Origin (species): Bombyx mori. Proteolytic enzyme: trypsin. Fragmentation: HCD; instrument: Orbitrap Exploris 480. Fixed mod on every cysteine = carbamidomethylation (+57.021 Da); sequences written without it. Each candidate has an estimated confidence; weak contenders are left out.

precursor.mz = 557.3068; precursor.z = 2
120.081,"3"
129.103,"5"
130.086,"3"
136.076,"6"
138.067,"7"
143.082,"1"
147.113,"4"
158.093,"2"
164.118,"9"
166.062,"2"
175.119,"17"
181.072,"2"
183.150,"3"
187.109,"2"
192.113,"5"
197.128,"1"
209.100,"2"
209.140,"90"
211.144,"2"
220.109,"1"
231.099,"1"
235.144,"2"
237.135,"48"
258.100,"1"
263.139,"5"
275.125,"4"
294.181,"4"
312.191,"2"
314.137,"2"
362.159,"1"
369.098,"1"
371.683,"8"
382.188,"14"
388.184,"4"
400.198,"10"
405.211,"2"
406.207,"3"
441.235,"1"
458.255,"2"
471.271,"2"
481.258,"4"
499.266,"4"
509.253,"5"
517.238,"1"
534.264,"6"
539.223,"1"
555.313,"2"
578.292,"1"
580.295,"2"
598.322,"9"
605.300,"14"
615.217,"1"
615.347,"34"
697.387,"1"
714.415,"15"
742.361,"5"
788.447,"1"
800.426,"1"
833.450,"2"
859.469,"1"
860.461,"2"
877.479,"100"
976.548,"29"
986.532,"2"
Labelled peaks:
- imm(Y), 136.076
- y1-NH3, 158.093
- y1, 175.119
- internal PI-CO, 183.150
- internal VP, 197.128
- a2, 209.140
- internal PI, 211.144
- internal TE, 231.099
- internal VY-CO, 235.144
- b2, 237.135
- internal VY, 263.139
- internal PIT-H2O, 294.181
- internal PIT, 312.191
- b3-H2O, 382.188
- y3-NH3, 388.184
- b3, 400.198
- y3, 405.211
- internal PITE, 441.235
- a4, 471.271
- b4-H2O, 481.258
- b4, 499.266
- y5-NH3, 598.322
- y5, 615.347
- y6-NH3, 697.387
- y6, 714.415
- y7-H2O, 859.469
- y7-NH3, 860.461
- y7, 877.479
- y8, 976.548
Call: HVYVPITER [secure, 99%]
Error: +1.1 ppm
Explained intensity: 79%
Bonds covered: 6 of 8
Order not shown by the fragments: P5-I6, T7-E8